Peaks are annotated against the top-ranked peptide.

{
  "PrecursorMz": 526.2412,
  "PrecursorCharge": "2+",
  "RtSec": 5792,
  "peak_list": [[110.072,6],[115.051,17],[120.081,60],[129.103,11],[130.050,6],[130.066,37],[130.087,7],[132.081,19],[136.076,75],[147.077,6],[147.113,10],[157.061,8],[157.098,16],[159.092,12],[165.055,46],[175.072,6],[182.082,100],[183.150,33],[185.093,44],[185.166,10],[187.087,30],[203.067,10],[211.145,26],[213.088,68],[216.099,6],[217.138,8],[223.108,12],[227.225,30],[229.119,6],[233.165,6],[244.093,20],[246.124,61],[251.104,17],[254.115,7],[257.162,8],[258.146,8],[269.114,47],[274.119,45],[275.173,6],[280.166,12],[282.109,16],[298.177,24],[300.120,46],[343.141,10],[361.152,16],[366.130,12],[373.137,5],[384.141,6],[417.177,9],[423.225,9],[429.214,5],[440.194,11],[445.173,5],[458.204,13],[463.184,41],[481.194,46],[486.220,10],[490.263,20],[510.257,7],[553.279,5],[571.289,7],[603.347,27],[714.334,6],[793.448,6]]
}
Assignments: 136.076 = Y immonium; 159.092 = W immonium; 182.082 = y1; 246.124 = a2; 251.104 = y2-18; 269.114 = y2; 274.119 = b2; 280.166 = internal-SPL-18; 282.109 = internal-PDS-18; 298.177 = internal-SPL; 300.120 = internal-PDS; 343.141 = b3-18; 361.152 = b3; 366.130 = y3-18; 384.141 = y3; 423.225 = internal-PLPD; 440.194 = b4-18; 458.204 = b4; 463.184 = y4-18; 481.194 = y4; 510.257 = internal-PLPDS; 553.279 = b5-18; 571.289 = b5
Best match: SWSPLPDSY
Confidence: 99%
Other candidates: n/a
Chemical formula: C49H66N10O16 | Precursor mass error: +1.9 ppm | Backbone bonds with an ion: 7 of 8 | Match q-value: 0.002 | Protein: Eukaryotic translation initiation factor 4E-binding protein 3 (eif4ebp3, Q5U3D2) | Residues: 21-29 | Protein's organism: Danio rerio | Observed mass: 1050.468 Da | Order taken from the database: S1-W2

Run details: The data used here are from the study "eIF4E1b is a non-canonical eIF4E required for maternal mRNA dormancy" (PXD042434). Sample organism: Danio rerio. Enzymatic digestion was performed using trypsin. Note that fragmentation was by HCD.